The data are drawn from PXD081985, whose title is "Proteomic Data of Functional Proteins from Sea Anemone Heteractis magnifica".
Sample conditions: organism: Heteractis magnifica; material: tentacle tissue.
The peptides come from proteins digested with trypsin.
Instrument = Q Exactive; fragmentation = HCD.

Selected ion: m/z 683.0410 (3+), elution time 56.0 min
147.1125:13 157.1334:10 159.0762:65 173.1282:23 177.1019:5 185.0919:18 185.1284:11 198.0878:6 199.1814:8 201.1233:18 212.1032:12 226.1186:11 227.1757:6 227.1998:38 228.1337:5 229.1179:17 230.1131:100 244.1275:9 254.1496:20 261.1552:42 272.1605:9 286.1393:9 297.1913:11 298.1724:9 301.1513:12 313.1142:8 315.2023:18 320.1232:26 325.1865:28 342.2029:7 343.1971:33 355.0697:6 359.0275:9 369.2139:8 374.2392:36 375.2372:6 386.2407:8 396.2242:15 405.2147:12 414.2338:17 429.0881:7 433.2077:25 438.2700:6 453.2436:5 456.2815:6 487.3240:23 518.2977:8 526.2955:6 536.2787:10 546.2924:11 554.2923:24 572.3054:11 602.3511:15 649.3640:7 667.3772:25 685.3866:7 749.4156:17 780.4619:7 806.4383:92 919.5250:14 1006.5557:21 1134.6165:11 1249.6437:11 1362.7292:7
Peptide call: SAALAGTIIDGASLGFDILNK - 99%
Modified residues: none
Formula: C91H151N23O30
Calculated mass: 2046.0997 Da
Error: +0.7 ppm
Explained intensity: 81%
Backbone bonds with an ion: 17 of 20
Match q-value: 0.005
Neutral mass: 2046.101 Da
Order taken from the database: S1-A2, G6-T7, G11-A12
Identified fragments: y1 at 147.11, internal AL-CO at 157.13, b2 at 159.08, internal SL-CO at 173.13, internal AL at 185.13, internal II-CO at 199.18, internal SL at 201.12, b3-H2O at 212.10, internal II at 227.18, internal LN at 228.13, internal ID at 229.12, b3 at 230.11, y2-NH3 at 244.13, internal GTI-H2O at 254.15, y2 at 261.16, internal GTI at 272.16, internal IDG at 286.14, a4 at 315.20, internal GFD at 320.12, b4-H2O at 325.19, internal IID at 342.20, b4 at 343.20, y3 at 374.24, a5 at 386.24, b5-H2O at 396.22, internal SLGF at 405.21, b5 at 414.23, internal LGFD at 433.21, b6-H2O at 453.24, y4 at 487.32, b7-H2O at 554.29, b7 at 572.31, y5 at 602.35, b8-H2O at 667.38, b8 at 685.39, y6 at 749.42, b9-H2O at 780.46, y7 at 806.44, y8 at 919.53, y9 at 1006.56, y11 at 1134.62, y12 at 1249.64, y13 at 1362.73